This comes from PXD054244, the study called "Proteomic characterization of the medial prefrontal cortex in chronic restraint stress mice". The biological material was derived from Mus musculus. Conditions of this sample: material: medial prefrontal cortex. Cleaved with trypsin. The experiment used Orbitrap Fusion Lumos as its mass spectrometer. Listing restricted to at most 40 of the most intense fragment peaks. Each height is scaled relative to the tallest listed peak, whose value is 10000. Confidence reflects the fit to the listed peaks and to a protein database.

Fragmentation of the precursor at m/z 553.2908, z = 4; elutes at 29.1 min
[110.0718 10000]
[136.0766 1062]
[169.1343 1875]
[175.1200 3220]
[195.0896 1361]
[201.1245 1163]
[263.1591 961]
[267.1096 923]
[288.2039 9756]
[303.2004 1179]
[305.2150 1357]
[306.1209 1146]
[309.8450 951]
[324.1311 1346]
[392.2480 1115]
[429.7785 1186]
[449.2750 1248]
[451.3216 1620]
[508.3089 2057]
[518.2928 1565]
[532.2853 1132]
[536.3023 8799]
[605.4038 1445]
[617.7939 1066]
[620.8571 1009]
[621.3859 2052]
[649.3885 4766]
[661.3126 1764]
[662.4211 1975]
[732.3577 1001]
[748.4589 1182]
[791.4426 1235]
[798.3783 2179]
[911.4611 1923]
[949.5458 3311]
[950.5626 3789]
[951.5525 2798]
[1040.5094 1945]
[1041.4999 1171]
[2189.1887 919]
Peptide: (tmtpro)-SGSIVVEGHELHEEDIR
Est. probability: 99%
Mods: a TMTpro tag on the N-terminus | Precursor mass error: +1.9 ppm | Explained intensity: 66% | Organism: Mus musculus | Measured neutral mass: 2209.134 Da
Peaks accounted for:
[110.0718 10000] immonium H
[136.0766 1062] unknown
[169.1343 1875] unknown
[175.1200 3220] y(1)
[195.0896 1361] internal GH
[201.1245 1163] internal SI
[263.1591 961] unknown
[267.1096 923] internal HE
[288.2039 9756] y(2)
[303.2004 1179] unknown
[305.2150 1357] intact tag
[306.1209 1146] internal EGH-H2O
[309.8450 951] unknown
[324.1311 1346] internal EGH
[392.2480 1115] b(1)
[429.7785 1186] unknown
[449.2750 1248] b(2)
[451.3216 1620] unknown
[508.3089 2057] a(3)
[518.2928 1565] b(3)-H2O
[532.2853 1132] unknown
[536.3023 8799] b(3)
[605.4038 1445] unknown
[617.7939 1066] y(10)^2
[620.8571 1009] unknown
[621.3859 2052] unknown
[649.3885 4766] b(4)
[661.3126 1764] y(5)
[662.4211 1975] unknown
[732.3577 1001] unknown
[748.4589 1182] b(5)
[791.4426 1235] unknown
[798.3783 2179] y(6)
[911.4611 1923] y(7)
[949.5458 3311] unknown
[950.5626 3789] unknown
[951.5525 2798] unknown
[1040.5094 1945] y(8)
[1041.4999 1171] unknown
[2189.1887 919] unknown